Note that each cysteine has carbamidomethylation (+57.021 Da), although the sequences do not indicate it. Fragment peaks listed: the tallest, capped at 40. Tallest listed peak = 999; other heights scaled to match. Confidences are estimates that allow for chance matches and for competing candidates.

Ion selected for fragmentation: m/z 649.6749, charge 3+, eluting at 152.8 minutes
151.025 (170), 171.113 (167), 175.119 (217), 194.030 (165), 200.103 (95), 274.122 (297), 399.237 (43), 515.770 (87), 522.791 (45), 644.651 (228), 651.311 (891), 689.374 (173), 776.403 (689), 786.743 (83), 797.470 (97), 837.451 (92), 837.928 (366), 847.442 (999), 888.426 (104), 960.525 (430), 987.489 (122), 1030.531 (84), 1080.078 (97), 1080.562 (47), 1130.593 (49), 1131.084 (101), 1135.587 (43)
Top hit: LCSVDKANVLASSQLWR (confidence 90%)
Mods: only the fixed ones
Chemical formula: C84H139N25O26S
Calculated mass: 1946.0044 Da
Precursor error: -0.8 ppm
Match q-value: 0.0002
Protein match: 3-isopropylmalate dehydrogenase (leuB, Q88LE5)
Organism: Pseudomonas putida
Neutral mass: 1946.003 Da
Marked peaks: 175.119: y1 | 689.374: y5 | 776.403: y6 | 847.442: y7 | 960.525: y8 | 837.451: y15^2+ | 274.122: b2 | 888.426: b8 | 987.489: b9

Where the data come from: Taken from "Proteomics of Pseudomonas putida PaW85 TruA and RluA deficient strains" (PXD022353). The sample derives from Pseudomonas putida KT2440. The proteins had been digested by trypsin. Instrument of acquisition: LTQ Orbitrap XL.